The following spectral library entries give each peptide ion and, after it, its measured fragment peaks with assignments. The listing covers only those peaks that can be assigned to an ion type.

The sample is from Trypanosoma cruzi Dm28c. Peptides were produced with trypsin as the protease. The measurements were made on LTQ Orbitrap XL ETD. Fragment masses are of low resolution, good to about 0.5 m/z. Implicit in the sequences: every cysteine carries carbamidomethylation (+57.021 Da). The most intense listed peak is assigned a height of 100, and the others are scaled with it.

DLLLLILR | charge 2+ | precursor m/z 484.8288
```
* 229.2/33 = b2
* 342.2/47 = b3
* 401.3/69 = y3
* 402.2/20 = y3 isotope
* 455.3/68 = b4
* 514.4/89 = y4
* 515.4/17 = y4 isotope
* 568.4/38 = b5
* 569.3/10 = b5 isotope
* 627.5/100 = y5
* 628.5/24 = y5 isotope
* 681.4/28 = b6
* 740.6/43 = y6
* 741.6/17 = y6 isotope
* 794.5/6 = b7
```
Certainty: 0.90
Not ruled out: DLLLIILR - 0.10

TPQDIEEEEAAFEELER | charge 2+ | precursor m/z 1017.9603
```
* 442.3/22 = b4
* 443.2/8 = b4 isotope
* 537.2/12 = b5-H2O
* 546.3/29 = y4
* 555.2/18 = b5
* 667.4/10 = b6-NH3 or y11-H2O(2+)
* 675.3/41 = y5
* 684.3/21 = b6
* 685.4/7 = b6 isotope
* 795.3/9 = b7-H2O
* 813.4/6 = b7
* 822.4/100 = y6
* 823.4/25 = y6 isotope
* 893.4/98 = y7
* 894.4/49 = y7 isotope
* 919.1/13 = y15(2+)
* 925.3/7 = b8-NH3
* 942.4/16 = b8
* 943.4/10 = b8 isotope
* 964.4/94 = y8
* 965.4/36 = y8 isotope
* 967.6/32 = y16(2+)
* 1053.5/6 = b9-H2O
* 1071.5/17 = b9
* 1093.4/67 = y9
* 1094.5/42 = y9 isotope
* 1124.4/12 = b10-H2O
* 1142.5/14 = b10
* 1143.5/10 = b10 isotope
* 1195.5/15 = b11-H2O
* 1213.5/20 = b11
* 1214.5/6 = b11 isotope
* 1222.5/61 = y10
* 1223.5/51 = y10 isotope
* 1333.5/6 = y11-H2O
* 1334.6/8 = y11-NH3
* 1343.5/13 = b12-NH3
* 1351.5/61 = y11
* 1352.7/33 = y11 isotope
* 1462.6/20 = y12-H2O
* 1480.6/78 = y12
* 1481.5/71 = y12 isotope
* 1489.6/6 = b13
* 1575.7/7 = y13-H2O
* 1593.6/15 = y13
* 1594.7/10 = y13 isotope
* 1708.8/30 = y14
* 1709.8/20 = y14 isotope
* 1836.9/6 = y15
```
Certainty: 0.99